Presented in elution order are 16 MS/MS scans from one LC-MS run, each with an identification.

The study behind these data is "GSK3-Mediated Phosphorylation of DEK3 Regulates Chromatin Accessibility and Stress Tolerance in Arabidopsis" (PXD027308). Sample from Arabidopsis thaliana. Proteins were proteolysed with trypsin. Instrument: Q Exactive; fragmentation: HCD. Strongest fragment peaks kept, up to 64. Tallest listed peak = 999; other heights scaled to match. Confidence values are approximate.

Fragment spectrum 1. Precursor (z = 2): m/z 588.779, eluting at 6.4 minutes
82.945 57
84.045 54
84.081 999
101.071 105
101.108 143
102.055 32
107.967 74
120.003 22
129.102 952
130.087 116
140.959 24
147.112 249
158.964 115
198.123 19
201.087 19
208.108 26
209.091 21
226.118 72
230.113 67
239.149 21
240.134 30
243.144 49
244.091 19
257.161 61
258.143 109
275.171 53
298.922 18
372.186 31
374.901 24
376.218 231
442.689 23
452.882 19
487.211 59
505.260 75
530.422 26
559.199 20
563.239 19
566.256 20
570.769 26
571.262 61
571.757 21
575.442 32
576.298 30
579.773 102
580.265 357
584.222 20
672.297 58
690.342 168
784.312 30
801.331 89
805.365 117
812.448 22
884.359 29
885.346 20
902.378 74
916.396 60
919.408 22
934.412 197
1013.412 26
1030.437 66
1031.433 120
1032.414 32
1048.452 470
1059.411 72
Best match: KNEDNAETQK
How sure: secure, 99%
Other candidates: none
Formula: C46H77N15O21
What each peak is:
147.112  y_1
275.171  y_2
376.218  y_3
505.260  y_4
576.298  y_5
690.342  y_6
805.365  y_7
934.412  y_8
1048.452  y_9
243.144  b_2
372.186  b_3
487.211  b_4
672.297  b_6
801.331  b_7
902.378  b_8
1030.437  b_9
129.102  y_1-H2O
130.087  y_1-NH3
257.161  y_2-H2O
258.143  y_2-NH3
916.396  y_8-H2O
1031.433  y_9-NH3
226.118  b_2-NH3
584.222  b_5-NH3
784.312  b_7-NH3
884.359  b_8-H2O
885.346  b_8-NH3
442.689  b_8-H2O++
1013.412  b_9-NH3
101.108  a_1
579.773  precursor-H2O++
580.265  precursor-NH3++
201.087  int(AE)
230.113  int(TQ)
244.091  int(NE)
84.045  E-H2O immonium
84.081  K-NH3 immonium
101.071  Q immonium
102.055  E immonium

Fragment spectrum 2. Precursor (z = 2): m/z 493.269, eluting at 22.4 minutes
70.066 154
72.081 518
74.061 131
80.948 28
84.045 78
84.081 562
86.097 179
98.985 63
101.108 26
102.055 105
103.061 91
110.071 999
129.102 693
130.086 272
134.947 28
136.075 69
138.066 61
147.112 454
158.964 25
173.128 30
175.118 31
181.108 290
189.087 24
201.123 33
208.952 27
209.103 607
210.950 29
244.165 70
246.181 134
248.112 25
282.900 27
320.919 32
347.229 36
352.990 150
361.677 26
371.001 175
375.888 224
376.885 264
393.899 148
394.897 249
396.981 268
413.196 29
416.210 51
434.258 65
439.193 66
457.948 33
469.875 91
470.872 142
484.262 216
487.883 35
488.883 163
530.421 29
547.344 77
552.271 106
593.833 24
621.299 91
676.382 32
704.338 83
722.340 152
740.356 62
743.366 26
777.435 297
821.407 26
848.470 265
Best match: HATELSTVK
How sure: secure, 99%
Other candidates: none
Formula: C42H72N12O15
What each peak is:
147.112  y_1
246.181  y_2
347.229  y_3
434.258  y_4
547.344  y_5
676.382  y_6
777.435  y_7
848.470  y_8
209.103  b_2
439.193  b_4
552.271  b_5
740.356  b_7
129.102  y_1-H2O
130.086  y_1-NH3
621.299  b_6-H2O
722.340  b_7-H2O
361.677  b_7-H2O++
821.407  b_8-H2O
181.108  a_2
484.262  precursor-H2O++
173.128  int(LS-CO)
189.087  int(ST)
201.123  int(LS)
72.081  V immonium
74.061  T immonium
84.045  E-H2O immonium
84.081  K-NH3 immonium
86.097  L/I immonium
101.108  K immonium
102.055  E immonium
110.071  H immonium

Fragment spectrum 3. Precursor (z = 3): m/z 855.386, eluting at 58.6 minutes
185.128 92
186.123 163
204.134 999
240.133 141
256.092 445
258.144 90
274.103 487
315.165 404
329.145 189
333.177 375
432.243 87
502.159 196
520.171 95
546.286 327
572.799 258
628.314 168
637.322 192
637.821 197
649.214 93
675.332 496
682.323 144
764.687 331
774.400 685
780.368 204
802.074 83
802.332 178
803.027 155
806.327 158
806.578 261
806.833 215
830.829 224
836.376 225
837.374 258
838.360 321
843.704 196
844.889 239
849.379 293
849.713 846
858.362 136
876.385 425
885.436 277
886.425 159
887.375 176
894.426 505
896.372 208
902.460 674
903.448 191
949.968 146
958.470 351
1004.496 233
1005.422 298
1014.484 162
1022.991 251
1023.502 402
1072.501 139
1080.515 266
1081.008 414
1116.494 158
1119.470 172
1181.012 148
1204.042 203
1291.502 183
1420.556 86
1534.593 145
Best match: GTDMDEKVENGDENKQVENVEGK
How sure: secure, 99%
Other candidates: none
Formula: C102H166N30O45S
What each peak is:
204.134  y_2
333.177  y_3
432.243  y_4
546.286  y_5
675.332  y_6
774.400  y_7
902.460  y_8
572.799  y_10++
637.322  y_11++
780.368  y_14++
844.889  y_15++
894.426  y_16++
958.470  y_17++
1022.991  y_18++
1080.515  y_19++
274.103  b_3
520.171  b_5
649.214  b_6
876.385  b_8
1005.422  b_9
1119.470  b_10
1291.502  b_12
1420.556  b_13
1534.593  b_14
1116.494  b_20++
1181.012  b_21++
186.123  y_2-H2O
315.165  y_3-H2O
885.436  y_8-NH3
628.314  y_11-H2O++
836.376  y_15-NH3++
949.968  y_17-NH3++
1014.484  y_18-NH3++
256.092  b_3-H2O
502.159  b_5-H2O
858.362  b_8-H2O
887.375  b_16-NH3++
849.379  precursor-H2O+++
849.713  precursor-NH3+++
240.133  int(EK-H2O)
258.144  int(EK)
637.821  y_11++ isotope
1023.502  y_18++ isotope
1081.008  y_19++ isotope

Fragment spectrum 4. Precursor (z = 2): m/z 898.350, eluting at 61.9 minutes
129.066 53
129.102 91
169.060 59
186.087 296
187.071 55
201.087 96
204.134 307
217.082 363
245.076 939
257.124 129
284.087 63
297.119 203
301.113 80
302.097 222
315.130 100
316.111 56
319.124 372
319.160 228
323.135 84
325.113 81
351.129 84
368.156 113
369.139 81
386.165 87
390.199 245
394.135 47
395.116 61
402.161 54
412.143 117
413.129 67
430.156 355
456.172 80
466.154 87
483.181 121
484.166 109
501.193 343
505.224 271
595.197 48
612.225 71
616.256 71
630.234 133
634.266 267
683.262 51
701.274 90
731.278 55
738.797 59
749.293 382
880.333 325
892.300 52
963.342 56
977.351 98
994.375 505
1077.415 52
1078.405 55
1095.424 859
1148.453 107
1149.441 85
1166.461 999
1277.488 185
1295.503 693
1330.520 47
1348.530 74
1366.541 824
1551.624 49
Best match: DEGQAEATNMDEDADGK
How sure: secure, 99%
Other candidates: none
Formula: C68H106N20O35S
What each peak is:
204.134  y_2
319.160  y_3
390.199  y_4
505.224  y_5
634.266  y_6
749.293  y_7
880.333  y_8
994.375  y_9
1095.424  y_10
1166.461  y_11
1295.503  y_12
1366.541  y_13
1551.624  y_15
245.076  b_2
302.097  b_3
430.156  b_4
501.193  b_5
630.234  b_6
701.274  b_7
129.102  y_1-H2O
616.256  y_6-H2O
731.278  y_7-H2O
977.351  y_9-NH3
1077.415  y_10-H2O
1078.405  y_10-NH3
1148.453  y_11-H2O
1149.441  y_11-NH3
1277.488  y_12-H2O
1348.530  y_13-H2O
738.797  y_14-H2O++
284.087  b_3-H2O
412.143  b_4-H2O
413.129  b_4-NH3
483.181  b_5-H2O
484.166  b_5-NH3
612.225  b_6-H2O
683.262  b_7-H2O
217.082  a_2
402.161  a_4
169.060  int(EG-H2O)
186.087  int(GQ)
187.071  int(EG)
201.087  int(AE)
257.124  int(GQA)
297.119  int(EGQ-H2O)
315.130  int(EGQ)
316.111  int(EDA)
386.165  int(EGQA)

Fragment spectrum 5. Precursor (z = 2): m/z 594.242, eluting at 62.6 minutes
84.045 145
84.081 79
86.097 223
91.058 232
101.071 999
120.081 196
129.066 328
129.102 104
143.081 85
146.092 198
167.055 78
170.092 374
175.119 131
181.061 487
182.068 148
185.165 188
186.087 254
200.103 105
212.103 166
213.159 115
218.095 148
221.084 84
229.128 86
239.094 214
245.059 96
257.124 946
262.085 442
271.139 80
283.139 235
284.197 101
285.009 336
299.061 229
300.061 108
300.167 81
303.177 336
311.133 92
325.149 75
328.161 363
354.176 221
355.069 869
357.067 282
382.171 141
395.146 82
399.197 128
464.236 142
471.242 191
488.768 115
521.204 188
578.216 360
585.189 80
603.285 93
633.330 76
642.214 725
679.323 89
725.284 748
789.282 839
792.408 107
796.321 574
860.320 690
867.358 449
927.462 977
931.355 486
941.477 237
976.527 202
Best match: AGQAAFGNM[+15.9949]C[+45.9877]R
How sure: probable, 90%
Other candidates: none
What each peak is:
175.119  y_1
585.189  y_4
642.214  y_5
789.282  y_6
395.146  y_6++
860.320  y_7
931.355  y_8
129.066  b_2
257.124  b_3
328.161  b_4
399.197  b_5
603.285  b_7
578.216  y_5-CH4SO
725.284  y_6-CH4SO
796.321  y_7-CH4SO
867.358  y_8-CH4SO
311.133  b_4-NH3
382.171  b_5-NH3
101.071  a_2
229.128  a_3
300.167  a_4
271.139  int(QAA)
84.045  Q-NH3 immonium
120.081  F immonium

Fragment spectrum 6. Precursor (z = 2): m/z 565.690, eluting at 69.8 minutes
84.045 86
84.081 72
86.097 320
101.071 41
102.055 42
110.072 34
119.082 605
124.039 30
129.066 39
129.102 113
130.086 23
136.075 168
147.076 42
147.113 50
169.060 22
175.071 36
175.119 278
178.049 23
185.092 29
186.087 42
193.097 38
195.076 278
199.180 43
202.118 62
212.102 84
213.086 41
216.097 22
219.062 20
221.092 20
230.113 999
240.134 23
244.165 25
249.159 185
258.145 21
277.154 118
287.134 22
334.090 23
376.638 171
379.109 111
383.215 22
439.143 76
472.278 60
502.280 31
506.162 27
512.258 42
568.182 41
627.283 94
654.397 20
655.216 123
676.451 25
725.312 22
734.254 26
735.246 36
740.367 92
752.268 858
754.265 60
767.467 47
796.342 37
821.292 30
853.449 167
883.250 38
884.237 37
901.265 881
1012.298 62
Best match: TQC[+45.9877]PSEC[+45.9877]DR
How sure: probable, 90%
Other candidates: none
What each peak is:
175.119  y_1
439.143  y_3
568.182  y_4
655.216  y_5
752.268  y_6
376.638  y_6++
901.265  y_7
230.113  b_2
379.109  b_3
734.254  y_6-H2O
735.246  y_6-NH3
883.250  y_7-H2O
884.237  y_7-NH3
1012.298  y_8-NH3
506.162  y_8-H2O++
212.102  b_2-H2O
213.086  b_2-NH3
202.118  a_2
185.092  int(PS)
334.090  int(C[+45.9877]PS)
84.045  E-H2O immonium
101.071  Q immonium
102.055  E immonium

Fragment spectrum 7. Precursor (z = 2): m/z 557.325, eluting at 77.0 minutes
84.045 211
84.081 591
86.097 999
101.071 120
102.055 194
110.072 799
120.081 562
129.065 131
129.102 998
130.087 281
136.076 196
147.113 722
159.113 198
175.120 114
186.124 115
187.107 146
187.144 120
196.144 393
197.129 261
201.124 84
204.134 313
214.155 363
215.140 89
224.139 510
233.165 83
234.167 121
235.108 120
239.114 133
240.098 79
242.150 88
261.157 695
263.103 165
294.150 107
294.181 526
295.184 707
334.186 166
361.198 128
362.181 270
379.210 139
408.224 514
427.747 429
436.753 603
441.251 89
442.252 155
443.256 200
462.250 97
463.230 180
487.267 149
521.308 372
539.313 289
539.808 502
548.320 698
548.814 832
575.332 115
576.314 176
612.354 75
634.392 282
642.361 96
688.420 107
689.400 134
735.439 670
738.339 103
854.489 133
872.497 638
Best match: QLHTILFGGK
How sure: secure, 99%
Other candidates: none
Formula: C52H84N14O13
What each peak is:
147.113  y_1
204.134  y_2
261.157  y_3
408.224  y_4
521.308  y_5
634.392  y_6
735.439  y_7
872.497  y_8
436.753  y_8++
242.150  b_2
379.210  b_3
129.102  y_1-H2O
130.087  y_1-NH3
186.124  y_2-H2O
187.107  y_2-NH3
854.489  y_8-H2O
427.747  y_8-H2O++
224.139  b_2-H2O
361.198  b_3-H2O
362.181  b_3-NH3
462.250  b_4-H2O
463.230  b_4-NH3
575.332  b_5-H2O
576.314  b_5-NH3
688.420  b_6-H2O
689.400  b_6-NH3
101.071  a_1
214.155  a_2
548.320  precursor-H2O++
548.814  precursor-NH3++
187.144  int(TI-CO)
197.129  int(TI-H2O)
215.140  int(TI)
239.114  int(HT)
84.045  Q-NH3 immonium
84.081  K-NH3 immonium
86.097  L/I immonium
110.072  H immonium
120.081  F immonium

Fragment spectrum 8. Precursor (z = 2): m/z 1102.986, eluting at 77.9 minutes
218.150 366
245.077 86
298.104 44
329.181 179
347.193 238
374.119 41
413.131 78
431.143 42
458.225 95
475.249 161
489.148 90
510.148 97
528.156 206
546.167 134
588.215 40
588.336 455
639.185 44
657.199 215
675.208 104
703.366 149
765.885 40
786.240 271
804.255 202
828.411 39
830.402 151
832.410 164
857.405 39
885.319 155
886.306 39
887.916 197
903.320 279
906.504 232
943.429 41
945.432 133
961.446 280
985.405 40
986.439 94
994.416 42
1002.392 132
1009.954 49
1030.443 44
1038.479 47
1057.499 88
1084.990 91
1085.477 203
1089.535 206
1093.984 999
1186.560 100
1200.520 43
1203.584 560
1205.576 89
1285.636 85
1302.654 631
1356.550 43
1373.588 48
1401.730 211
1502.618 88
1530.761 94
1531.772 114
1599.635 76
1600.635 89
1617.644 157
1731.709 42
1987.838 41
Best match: EGEDDEEVVNKEEDLQEAK
How sure: secure, 99%
Other candidates: none
Formula: C89H141N23O42
What each peak is:
218.150  y_2
347.193  y_3
475.249  y_4
588.336  y_5
703.366  y_6
832.410  y_7
961.446  y_8
1089.535  y_9
1203.584  y_10
1302.654  y_11
1401.730  y_12
1530.761  y_13
765.885  y_13++
830.402  y_14++
887.916  y_15++
945.432  y_16++
1009.954  y_17++
1038.479  y_18++
431.143  b_4
546.167  b_5
675.208  b_6
804.255  b_7
903.320  b_8
1002.392  b_9
1373.588  b_12
1502.618  b_13
1617.644  b_14
1987.838  b_17
994.416  b_17++
329.181  y_3-H2O
458.225  y_4-NH3
943.429  y_8-H2O
1186.560  y_10-NH3
1285.636  y_11-NH3
298.104  b_3-H2O
413.131  b_4-H2O
528.156  b_5-H2O
657.199  b_6-H2O
786.240  b_7-H2O
885.319  b_8-H2O
1356.550  b_12-NH3
1599.635  b_14-H2O
1600.635  b_14-NH3
985.405  b_17-H2O++
1093.984  precursor-H2O++
245.077  int(ED)
374.119  int(DEE)
489.148  int(EDDE)
1531.772  y_13 isotope

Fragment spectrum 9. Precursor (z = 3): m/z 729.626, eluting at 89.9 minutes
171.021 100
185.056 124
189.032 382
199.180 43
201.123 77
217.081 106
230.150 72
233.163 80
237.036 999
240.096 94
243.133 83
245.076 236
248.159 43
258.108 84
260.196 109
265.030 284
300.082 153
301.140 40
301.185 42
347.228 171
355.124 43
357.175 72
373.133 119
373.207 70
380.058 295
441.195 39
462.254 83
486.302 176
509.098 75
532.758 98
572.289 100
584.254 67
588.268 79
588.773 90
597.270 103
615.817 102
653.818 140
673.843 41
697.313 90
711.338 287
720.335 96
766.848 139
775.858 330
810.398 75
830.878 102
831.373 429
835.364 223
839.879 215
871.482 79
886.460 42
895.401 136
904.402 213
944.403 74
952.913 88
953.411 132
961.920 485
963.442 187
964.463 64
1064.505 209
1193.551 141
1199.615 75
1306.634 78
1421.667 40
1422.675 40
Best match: DC[+45.9877]DEQEDLETKDEEDSLK
How sure: probable, 90%
Other candidates: none
What each peak is:
260.196  y_2
347.228  y_3
462.254  y_4
720.335  y_6
835.364  y_7
1064.505  y_9
532.758  y_9++
1193.551  y_10
1306.634  y_11
653.818  y_11++
1421.667  y_12
711.338  y_12++
775.858  y_13++
839.879  y_14++
904.402  y_15++
961.920  y_16++
265.030  b_2
380.058  b_3
509.098  b_4
588.268  y_10-H2O++
766.848  y_13-H2O++
830.878  y_14-H2O++
831.373  y_14-NH3++
895.401  y_15-H2O++
952.913  y_16-H2O++
953.411  y_16-NH3++
237.036  a_2
201.123  int(SL)
217.081  int(DE-CO)
230.150  int(TK)
240.096  int(EQ-H2O)
243.133  int(LE)
245.076  int(DE)
258.108  int(EQ)
355.124  int(DEQ-H2O)
373.133  int(DEQ)
588.773  y_10-H2O++ isotope
1422.675  y_12 isotope

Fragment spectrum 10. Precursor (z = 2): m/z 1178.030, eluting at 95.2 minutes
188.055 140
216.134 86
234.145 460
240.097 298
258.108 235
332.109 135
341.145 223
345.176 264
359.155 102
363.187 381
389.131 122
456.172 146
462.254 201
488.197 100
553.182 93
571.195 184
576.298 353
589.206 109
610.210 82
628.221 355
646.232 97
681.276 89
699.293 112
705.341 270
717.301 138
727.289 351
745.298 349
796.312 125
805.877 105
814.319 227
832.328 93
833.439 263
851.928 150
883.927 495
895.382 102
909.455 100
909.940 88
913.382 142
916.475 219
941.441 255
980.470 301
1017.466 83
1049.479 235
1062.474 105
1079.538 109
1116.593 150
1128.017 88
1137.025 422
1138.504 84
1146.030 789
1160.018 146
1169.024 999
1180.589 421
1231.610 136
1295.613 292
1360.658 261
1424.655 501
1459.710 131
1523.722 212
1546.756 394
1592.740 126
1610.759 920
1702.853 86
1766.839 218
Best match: EQTDDGVSVEDTVM[Oxidation]KENVESK
How sure: secure, 99%
Other candidates: none
Formula: C94H155N25O43S
What each peak is:
234.145  y_2
363.187  y_3
462.254  y_4
576.298  y_5
705.341  y_6
833.439  y_7
980.470  y_8
1079.538  y_9
1180.589  y_10
1295.613  y_11
1424.655  y_12
1523.722  y_13
1610.759  y_14
805.877  y_14++
1766.839  y_16
883.927  y_16++
941.441  y_17++
1049.479  y_19++
258.108  b_2
359.155  b_3
589.206  b_5
646.232  b_6
745.298  b_7
832.328  b_8
216.134  y_2-H2O
345.176  y_3-H2O
916.475  y_8-CH4SO
1116.593  y_10-CH4SO
1231.610  y_11-CH4SO
1360.658  y_12-CH4SO
1546.756  y_14-CH4SO
1592.740  y_14-H2O
1702.853  y_16-CH4SO
851.928  y_16-CH4SO++
240.097  b_2-H2O
341.145  b_3-H2O
456.172  b_4-H2O
571.195  b_5-H2O
628.221  b_6-H2O
727.289  b_7-H2O
814.319  b_8-H2O
913.382  b_9-H2O
717.301  a_7
1146.030  precursor-CH4SO++
1169.024  precursor-H2O++
332.109  int(TDD)
389.131  int(TDDG)

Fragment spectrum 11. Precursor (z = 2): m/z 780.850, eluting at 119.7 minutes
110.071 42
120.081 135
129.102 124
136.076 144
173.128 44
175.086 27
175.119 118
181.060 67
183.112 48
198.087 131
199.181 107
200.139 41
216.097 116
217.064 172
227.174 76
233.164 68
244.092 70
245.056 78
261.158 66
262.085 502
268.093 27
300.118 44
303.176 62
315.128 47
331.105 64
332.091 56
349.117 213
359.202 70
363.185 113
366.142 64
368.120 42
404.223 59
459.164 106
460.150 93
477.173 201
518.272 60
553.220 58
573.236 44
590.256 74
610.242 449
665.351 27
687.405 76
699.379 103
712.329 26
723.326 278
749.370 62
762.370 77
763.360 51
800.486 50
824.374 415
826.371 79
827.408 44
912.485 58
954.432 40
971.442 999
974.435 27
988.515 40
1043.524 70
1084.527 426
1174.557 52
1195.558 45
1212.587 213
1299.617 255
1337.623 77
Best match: M[+15.9949]NSQIFTLGC[+45.9877]TQR
How sure: probable, 90%
Other candidates: none
What each peak is:
175.119  y_1
303.176  y_2
404.223  y_3
553.220  y_4
610.242  y_5
723.326  y_6
824.374  y_7
971.442  y_8
1084.527  y_9
1212.587  y_10
1299.617  y_11
262.085  b_2
349.117  b_3
477.173  b_4
590.256  b_5
1195.558  y_10-NH3
198.087  b_2-CH4SO
245.056  b_2-NH3
331.105  b_3-H2O
332.091  b_3-NH3
459.164  b_4-H2O
460.150  b_4-NH3
573.236  b_5-NH3
216.097  int(SQ)
233.164  int(IF-CO)
261.158  int(IF)
120.081  F immonium

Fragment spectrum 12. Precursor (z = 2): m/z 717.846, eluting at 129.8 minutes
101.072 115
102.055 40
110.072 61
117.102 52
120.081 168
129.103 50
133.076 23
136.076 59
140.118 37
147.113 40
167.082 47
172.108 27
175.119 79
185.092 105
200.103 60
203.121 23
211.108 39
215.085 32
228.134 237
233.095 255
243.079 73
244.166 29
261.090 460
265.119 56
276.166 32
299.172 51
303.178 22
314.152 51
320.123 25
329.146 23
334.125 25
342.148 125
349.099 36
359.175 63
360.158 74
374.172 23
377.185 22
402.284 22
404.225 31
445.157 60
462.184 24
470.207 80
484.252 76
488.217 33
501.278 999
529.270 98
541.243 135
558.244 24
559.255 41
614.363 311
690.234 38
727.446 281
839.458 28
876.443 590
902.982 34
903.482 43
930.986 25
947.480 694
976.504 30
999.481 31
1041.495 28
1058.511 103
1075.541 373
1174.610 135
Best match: EMVQAC[+45.9877]LLPGATR
How sure: probable, 90%
Other candidates: none
What each peak is:
175.119  y_1
276.166  y_2
404.225  y_4
501.278  y_5
614.363  y_6
727.446  y_7
876.443  y_8
947.480  y_9
1075.541  y_10
1174.610  y_11
261.090  b_2
360.158  b_3
488.217  b_4
559.255  b_5
484.252  y_5-NH3
299.172  y_6-NH3++
1058.511  y_10-NH3
529.270  y_10-H2O++
243.079  b_2-H2O
342.148  b_3-H2O
470.207  b_4-H2O
541.243  b_5-H2O
690.234  b_6-H2O
102.055  a_1
233.095  a_2
172.108  int(QA-CO)
200.103  int(QA)
228.134  int(VQ)
334.125  int(AC[+45.9877]L)
349.099  int(QAC[+45.9877])
359.175  int(MVQ)
462.184  int(QAC[+45.9877]L)
101.072  Q immonium

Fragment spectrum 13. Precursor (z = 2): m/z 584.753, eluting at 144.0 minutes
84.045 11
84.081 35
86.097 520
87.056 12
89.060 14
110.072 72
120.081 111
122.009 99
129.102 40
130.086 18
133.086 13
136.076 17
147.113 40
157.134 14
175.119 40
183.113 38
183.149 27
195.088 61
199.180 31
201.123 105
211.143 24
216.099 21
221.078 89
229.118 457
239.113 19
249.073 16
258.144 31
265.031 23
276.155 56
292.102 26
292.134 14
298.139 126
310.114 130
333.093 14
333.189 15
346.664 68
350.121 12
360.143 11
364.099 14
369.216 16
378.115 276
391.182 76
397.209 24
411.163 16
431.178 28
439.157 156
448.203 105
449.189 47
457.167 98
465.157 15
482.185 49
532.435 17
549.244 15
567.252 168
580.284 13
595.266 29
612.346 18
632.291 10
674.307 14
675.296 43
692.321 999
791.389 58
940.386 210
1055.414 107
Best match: IDC[+45.9877]VPLC[+45.9877]GTR
How sure: probable, 90%
Other candidates: none
What each peak is:
175.119  y_1
333.189  y_3
482.185  y_4
595.266  y_5
298.139  y_5++
692.321  y_6
346.664  y_6++
791.389  y_7
940.386  y_8
1055.414  y_9
229.118  b_2
378.115  b_3
465.157  y_4-NH3
674.307  y_6-H2O
675.296  y_6-NH3
201.123  a_2
350.121  a_3
183.149  int(PL-CO)
211.143  int(PL)
221.078  int(C[+45.9877]V-CO)
249.073  int(C[+45.9877]V)
265.031  int(DC[+45.9877])
360.143  int(PLC[+45.9877])
364.099  int(DC[+45.9877]V)
86.097  L/I immonium

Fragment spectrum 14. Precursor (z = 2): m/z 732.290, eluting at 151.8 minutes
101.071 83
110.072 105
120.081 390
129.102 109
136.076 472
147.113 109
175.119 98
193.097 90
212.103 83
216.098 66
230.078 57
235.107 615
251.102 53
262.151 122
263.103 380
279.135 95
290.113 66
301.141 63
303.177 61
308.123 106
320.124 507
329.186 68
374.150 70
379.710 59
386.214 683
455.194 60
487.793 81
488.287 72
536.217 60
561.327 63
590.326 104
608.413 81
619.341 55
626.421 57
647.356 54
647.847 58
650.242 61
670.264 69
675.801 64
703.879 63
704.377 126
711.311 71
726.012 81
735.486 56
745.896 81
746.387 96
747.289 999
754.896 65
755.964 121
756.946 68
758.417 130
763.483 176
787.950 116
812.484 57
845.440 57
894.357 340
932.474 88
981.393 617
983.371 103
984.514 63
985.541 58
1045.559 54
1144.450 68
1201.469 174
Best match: DFGYSFPC[+45.9877]DGPGR
How sure: probable, 90%
Other candidates: none
What each peak is:
175.119  y_1
386.214  y_4
650.242  y_6
747.289  y_7
374.150  y_7++
894.357  y_8
981.393  y_9
1144.450  y_10
1201.469  y_11
263.103  b_2
320.124  b_3
235.107  a_2
212.103  int(GPG)
251.102  int(YS)
290.113  int(GYS-H2O)
308.123  int(GYS)
455.194  int(FGYS)
120.081  F immonium
136.076  Y immonium

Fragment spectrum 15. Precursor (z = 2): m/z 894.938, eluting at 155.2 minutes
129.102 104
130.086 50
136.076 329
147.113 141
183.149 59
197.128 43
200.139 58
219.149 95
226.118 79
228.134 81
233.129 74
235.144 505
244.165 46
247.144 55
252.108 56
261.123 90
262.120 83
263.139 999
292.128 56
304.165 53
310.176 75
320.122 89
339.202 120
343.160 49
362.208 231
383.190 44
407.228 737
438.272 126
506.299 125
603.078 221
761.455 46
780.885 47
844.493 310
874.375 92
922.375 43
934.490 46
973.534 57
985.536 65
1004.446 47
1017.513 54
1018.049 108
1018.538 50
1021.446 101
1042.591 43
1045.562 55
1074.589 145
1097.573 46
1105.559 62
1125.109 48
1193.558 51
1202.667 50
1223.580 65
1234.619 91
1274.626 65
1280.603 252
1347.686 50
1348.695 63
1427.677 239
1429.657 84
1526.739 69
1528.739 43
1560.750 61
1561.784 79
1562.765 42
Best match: VYVFGC[+45.9877]TEPQLVPYK
How sure: probable, 90%
Other candidates: none
What each peak is:
147.113  y_1
310.176  y_2
407.228  y_3
506.299  y_4
844.493  y_7
973.534  y_8
1074.589  y_9
1223.580  y_10
1280.603  y_11
1427.677  y_12
1526.739  y_13
263.139  b_2
362.208  b_3
129.102  y_1-H2O
130.086  y_1-NH3
235.144  a_2
197.128  int(VP)
219.149  int(VF-CO)
226.118  int(PQ)
233.129  int(PY-CO)
247.144  int(VF)
261.123  int(PY)
304.165  int(VFG)
339.202  int(PQL)
438.272  int(PQLV)
136.076  Y immonium

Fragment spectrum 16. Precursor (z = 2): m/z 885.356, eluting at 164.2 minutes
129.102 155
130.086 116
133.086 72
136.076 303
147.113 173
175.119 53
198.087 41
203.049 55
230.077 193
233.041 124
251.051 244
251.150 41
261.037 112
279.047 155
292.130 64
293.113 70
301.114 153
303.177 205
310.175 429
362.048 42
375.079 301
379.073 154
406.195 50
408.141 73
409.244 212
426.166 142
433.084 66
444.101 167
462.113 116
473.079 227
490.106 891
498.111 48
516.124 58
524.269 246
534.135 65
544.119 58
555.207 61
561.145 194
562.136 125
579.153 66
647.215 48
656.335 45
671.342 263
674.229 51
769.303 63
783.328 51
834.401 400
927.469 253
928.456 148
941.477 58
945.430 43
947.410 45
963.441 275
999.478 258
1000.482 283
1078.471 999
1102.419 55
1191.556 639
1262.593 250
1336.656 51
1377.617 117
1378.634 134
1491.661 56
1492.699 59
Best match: EC[+45.9877]NDALDEYFDVYK
How sure: probable, 90%
Other candidates: none
What each peak is:
147.113  y_1
310.175  y_2
409.244  y_3
524.269  y_4
671.342  y_5
834.401  y_6
963.441  y_7
1078.471  y_8
1191.556  y_9
1262.593  y_10
1377.617  y_11
1491.661  y_12
279.047  b_2
579.153  b_5
129.102  y_1-H2O
130.086  y_1-NH3
945.430  y_7-H2O
261.037  b_2-H2O
375.079  b_3-H2O
490.106  b_4-H2O
561.145  b_5-H2O
674.229  b_6-H2O
251.051  a_2
230.077  int(ND)
293.113  int(EY)
301.114  int(NDA)
379.073  int(C[+45.9877]ND)
408.141  int(DEY)
426.166  int(YFD)
555.207  int(DEYF)
136.076  Y immonium